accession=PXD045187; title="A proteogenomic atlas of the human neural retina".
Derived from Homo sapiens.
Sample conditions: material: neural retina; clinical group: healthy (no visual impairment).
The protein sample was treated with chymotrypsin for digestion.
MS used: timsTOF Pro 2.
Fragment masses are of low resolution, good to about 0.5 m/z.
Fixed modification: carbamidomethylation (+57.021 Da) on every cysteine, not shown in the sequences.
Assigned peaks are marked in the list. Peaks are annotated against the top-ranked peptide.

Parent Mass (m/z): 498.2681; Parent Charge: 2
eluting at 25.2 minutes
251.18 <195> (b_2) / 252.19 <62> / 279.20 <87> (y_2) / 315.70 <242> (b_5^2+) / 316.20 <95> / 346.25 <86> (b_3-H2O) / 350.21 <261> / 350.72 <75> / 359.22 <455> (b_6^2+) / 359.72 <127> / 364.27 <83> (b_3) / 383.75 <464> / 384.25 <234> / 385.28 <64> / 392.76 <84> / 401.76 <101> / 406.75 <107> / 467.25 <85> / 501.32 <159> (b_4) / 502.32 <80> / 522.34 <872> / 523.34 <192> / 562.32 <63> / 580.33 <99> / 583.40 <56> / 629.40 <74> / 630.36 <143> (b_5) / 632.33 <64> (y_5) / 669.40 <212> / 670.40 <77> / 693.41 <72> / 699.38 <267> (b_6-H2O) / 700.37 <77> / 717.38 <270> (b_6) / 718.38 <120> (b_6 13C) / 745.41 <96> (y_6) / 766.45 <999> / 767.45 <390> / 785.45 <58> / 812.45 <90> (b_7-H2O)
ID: HLLHESLF [99%]
Chemical formula: C47H70N12O12; Bond coverage: 5 of 7; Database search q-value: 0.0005; Observed mass: 994.522 Da; Order not shown by the fragments: H1-L2, L7-F8